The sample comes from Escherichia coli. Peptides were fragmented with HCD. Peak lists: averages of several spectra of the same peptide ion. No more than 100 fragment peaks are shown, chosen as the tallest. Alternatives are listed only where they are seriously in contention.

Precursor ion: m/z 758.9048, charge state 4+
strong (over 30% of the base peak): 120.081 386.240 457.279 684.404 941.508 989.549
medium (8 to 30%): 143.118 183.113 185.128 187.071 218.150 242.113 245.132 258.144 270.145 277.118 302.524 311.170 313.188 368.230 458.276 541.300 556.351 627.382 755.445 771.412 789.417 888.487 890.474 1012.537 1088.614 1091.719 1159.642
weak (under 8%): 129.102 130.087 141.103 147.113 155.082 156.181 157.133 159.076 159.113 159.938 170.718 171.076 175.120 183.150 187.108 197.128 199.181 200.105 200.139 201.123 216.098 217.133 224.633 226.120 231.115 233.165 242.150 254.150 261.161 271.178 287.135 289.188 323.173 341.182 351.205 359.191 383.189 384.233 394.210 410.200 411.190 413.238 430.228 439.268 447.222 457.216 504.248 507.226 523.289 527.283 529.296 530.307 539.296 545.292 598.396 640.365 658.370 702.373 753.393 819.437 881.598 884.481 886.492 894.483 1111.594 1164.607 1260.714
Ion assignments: 120.081 imm(F), 129.102 y1-H2O, 130.087 y1-NH3, 147.113 y1, 200.105 int(AGA), 200.139 y2-H2O, 201.123 y2-NH3, 218.150 y2, 242.150 int(AVA), 258.144 int(GSL), 271.178 y3-H2O, 289.188 y3, 311.170 int(APAA), 359.191 int(TGSL), 368.230 y4-H2O, 386.240 y4, 430.228 int(DKVS), 447.222 int(FEVA), 457.279 y5, 458.276 y5 13C, 556.351 y6, 627.382 y7, 684.404 y8, 755.445 y9, 884.481 y10, 941.508 y11, 1012.537 y12, 1111.594 y13
Proposed sequence: KVN(+0.98)VGDKVSTGSLIM(+15.99)VFEVAGEAGAVAPAAK
Confidence in the match: very likely
Other contenders: none
PTMs: deamidation on N3 and oxidation on M15
Calculated monoisotopic mass: 3031.5900 Da
Backbone bonds with an ion: 13 of 30